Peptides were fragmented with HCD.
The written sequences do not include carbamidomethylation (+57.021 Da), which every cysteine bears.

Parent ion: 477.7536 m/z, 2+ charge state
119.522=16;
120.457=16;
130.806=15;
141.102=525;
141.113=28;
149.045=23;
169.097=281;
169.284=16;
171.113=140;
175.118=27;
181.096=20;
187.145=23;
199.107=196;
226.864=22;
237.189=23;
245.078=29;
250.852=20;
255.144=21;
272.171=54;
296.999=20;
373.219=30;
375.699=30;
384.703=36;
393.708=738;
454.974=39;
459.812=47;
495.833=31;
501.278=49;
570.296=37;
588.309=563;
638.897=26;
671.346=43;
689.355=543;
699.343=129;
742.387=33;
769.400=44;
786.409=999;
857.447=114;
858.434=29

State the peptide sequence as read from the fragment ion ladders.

Precursor record: m/z 477.7536 | charge 2+ | neutral mass 953.493 Da.

y ions: C-terminus first, starting mass water plus a proton (19.018):
y1 175.118: +156.100 = R
y2 272.171: +97.053 = P
y3 373.219: +101.048 = T
y4 501.278: +128.059 = Q
y5 588.309: +87.031 = S
y6 689.355: +101.046 = T
y7 786.409: +97.054 = P
y8 857.447: +71.038 = A
MH+ minus the last y ion: 97.05 = P

Match = PAPTSQTPR, mass (calc.) = 953.493 Da.

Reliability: 99%
Annotated peaks:
| m/z | ion |
|---|---|
| 175.118 | y1 +R |
| 272.171 | y2 +P |
| 373.219 | y3 +T |
| 501.278 | y4 +Q |
| 588.309 | y5 +S |
| 689.355 | y6 +T |
| 786.409 | y7 +P |
| 393.708 | y7^2+ |
| 857.447 | y8 +A |
| 169.097 | b2 +PA |
| 255.144 | y2-17 |
| 570.296 | y5-18 |
| 671.346 | y6-18 |
| 384.703 | y7-18^2+ |
| 141.102 | a2 |
| 171.113 | int PT-28 |
| 181.096 | int PT-18 |
| 199.107 | int PT |